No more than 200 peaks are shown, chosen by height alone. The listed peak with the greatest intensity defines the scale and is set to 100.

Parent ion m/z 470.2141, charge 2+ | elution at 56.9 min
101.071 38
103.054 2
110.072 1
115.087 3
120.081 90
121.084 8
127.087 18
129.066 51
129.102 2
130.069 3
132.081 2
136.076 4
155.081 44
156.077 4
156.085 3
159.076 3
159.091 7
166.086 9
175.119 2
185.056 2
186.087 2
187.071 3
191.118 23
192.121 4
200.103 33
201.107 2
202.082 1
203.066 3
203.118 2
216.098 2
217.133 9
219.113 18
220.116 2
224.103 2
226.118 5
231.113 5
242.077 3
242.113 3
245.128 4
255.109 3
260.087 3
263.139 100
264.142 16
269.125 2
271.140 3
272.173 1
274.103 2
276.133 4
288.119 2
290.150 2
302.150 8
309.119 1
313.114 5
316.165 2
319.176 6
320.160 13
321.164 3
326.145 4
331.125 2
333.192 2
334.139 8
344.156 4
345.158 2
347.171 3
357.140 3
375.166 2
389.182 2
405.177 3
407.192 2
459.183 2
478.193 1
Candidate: GAAFADSGPF
P(correct): 0.99
Theoretical neutral mass: 938.4134 Da
Precursor error: +0.3 ppm
Explained intensity: 86%
Backbone bonds with an ion: 7 of 9
Termini: one end was not made by the enzyme
Annotated peaks: 263.14: y2; 120.08: imm. F; 129.07: b2; 155.08: int(GP); 101.07: a2; 200.10: b3; 191.12: int(AF-28); 127.09: int(GP-28); 219.11: int(AF); 264.14: y2+i; 320.16: y3; 166.09: y1; 302.15: y3-18; 334.14: int(FAD); 121.08: imm. F+i; 319.18: a4; 245.13: y2-18; 192.12: int(AF-28)+i; 242.08: int(DSG-18); 405.18: int(AFAD); 130.07: b2+i; 347.17: b4; 242.11: int(SGP); 321.16: y3+i; 203.07: int(DS); 357.14: int(DSGP); 260.09: int(DSG); 156.09: int(GP)+i; 159.08: int(AD-28); 187.07: int(AD); 290.15: int(AAF); 274.10: int(ADS); 185.06: int(DS-18); 407.19: y4; 220.12: int(AF)+i; 389.18: y4-18; 201.11: b3+i; 224.10: int(SGP-18); 331.13: int(ADSG)

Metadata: The sample was taken from Synechococcus elongatus PCC 7942 = FACHB-805. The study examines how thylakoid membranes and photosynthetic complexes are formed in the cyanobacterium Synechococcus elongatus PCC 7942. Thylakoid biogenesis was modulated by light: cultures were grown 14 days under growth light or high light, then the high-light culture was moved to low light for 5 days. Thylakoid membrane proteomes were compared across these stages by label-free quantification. Experimental condition: strain: PCC 7942; material: isolated thylakoid membranes; genotype: wild type; medium: BG11; treatment: growth light (40 µmol photons m-2 s-1); time: 14 days. Protease for the digest: trypsin. Spectrometer: Q Exactive.